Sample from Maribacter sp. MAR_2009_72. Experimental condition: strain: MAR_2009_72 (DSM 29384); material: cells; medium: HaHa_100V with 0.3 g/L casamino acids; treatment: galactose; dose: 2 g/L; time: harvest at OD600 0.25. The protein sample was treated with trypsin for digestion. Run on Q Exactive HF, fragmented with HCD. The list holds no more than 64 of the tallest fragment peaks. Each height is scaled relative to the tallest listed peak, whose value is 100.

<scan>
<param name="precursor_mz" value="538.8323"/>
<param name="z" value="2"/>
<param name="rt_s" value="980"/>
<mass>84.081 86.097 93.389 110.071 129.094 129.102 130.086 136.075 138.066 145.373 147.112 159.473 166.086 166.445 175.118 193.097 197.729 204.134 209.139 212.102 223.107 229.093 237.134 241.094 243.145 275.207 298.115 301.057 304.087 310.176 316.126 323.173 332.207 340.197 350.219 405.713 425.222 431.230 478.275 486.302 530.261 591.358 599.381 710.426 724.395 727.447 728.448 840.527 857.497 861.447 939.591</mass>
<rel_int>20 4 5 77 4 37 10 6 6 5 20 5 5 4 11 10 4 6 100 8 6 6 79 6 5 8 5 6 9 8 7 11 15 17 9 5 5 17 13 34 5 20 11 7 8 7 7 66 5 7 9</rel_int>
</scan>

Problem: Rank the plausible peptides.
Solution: HVIQLPNKK - almost certain

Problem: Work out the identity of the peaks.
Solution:
84.081,immonium K-NH3
86.097,immonium L/I
110.071,immonium H
129.102,y1-H2O
130.086,y1-NH3
147.112,y1
209.139,a2
212.102,PN internal
237.134,b2
243.145,NK internal
275.207,y2
332.207,b3-H2O
340.197,PNK internal
350.219,b3
478.275,b4
486.302,y4
591.358,b5
599.381,y5
727.447,y6
840.527,y7
939.591,y8